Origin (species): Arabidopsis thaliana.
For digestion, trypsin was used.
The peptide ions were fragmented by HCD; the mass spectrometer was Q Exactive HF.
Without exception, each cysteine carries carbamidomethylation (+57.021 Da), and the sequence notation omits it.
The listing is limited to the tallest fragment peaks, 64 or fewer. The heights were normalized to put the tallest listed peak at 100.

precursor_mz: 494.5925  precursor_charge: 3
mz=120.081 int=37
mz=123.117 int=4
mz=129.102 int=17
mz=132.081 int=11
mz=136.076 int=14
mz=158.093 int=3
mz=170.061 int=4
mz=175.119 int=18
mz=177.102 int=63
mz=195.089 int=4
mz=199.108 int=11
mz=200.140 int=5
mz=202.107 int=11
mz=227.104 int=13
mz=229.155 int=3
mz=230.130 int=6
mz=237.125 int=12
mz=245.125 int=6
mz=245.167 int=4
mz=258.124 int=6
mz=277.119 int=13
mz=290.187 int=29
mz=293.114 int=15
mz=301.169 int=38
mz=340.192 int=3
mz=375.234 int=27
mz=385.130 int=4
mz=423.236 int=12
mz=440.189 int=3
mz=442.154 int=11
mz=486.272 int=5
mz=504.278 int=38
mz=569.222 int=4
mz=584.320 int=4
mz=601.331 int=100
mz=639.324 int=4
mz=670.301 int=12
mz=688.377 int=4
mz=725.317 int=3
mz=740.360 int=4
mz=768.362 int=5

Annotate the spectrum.
m/z 175.119: y(1)
m/z 375.234: y(3)
m/z 504.278: y(4)
m/z 601.331: y(5)
m/z 301.169: y(5)^2
m/z 200.140: b(2)
m/z 768.362: b(6)
m/z 158.093: y(1)-NH3
m/z 245.125: y(2)-NH3
m/z 486.272: y(4)-H2O
m/z 740.360: a(6)
m/z 199.108: internal-PE-CO
m/z 227.104: internal-PE
m/z 277.119: internal-EF
m/z 293.114: internal-YE
m/z 569.222: internal-YEFE
m/z 120.081: immonium F
m/z 136.076: immonium Y

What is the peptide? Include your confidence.
AKYEFELPELSR, near certain

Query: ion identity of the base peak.
The m/z 601.331 peak is y(5), meaning the last 5 residues (PELSR), charge 1+.

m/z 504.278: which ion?
m/z 504.278, ion y(4), the last 4 residues (ELSR), charge 1+.

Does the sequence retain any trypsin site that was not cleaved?
The count is 1, after K2.